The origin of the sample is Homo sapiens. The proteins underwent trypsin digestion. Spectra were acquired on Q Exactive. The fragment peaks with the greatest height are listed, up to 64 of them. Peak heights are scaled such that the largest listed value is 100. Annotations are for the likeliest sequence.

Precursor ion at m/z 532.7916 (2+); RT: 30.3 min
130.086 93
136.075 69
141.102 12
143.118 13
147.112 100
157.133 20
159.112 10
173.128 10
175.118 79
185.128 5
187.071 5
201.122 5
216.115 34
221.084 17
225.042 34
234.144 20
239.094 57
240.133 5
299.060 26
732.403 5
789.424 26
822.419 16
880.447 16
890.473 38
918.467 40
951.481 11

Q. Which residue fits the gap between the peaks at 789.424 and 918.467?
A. The two peaks differ by 129.043; this matches glutamate (E), residue mass 129.043.

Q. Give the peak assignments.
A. [(147.112, "y1"), (880.447, "y7"), (951.481, "y8"), (185.128, "b2"), (732.403, "b6"), (789.424, "b7"), (918.467, "b8"), (130.086, "y1-NH3"), (157.133, "a2"), (890.473, "a8"), (187.071, "AN[Deamidated] internal"), (136.075, "imm(Y)")]

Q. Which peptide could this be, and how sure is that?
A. {"LAN[Deamidated]RLYGEK": 0.95}

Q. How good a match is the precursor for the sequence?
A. By calculation the m/z is 532.7904, which means an error of +2.3 ppm.

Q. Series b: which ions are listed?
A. b2, b6, b7 and b8.

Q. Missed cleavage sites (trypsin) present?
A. The sequence shows 1: after R4.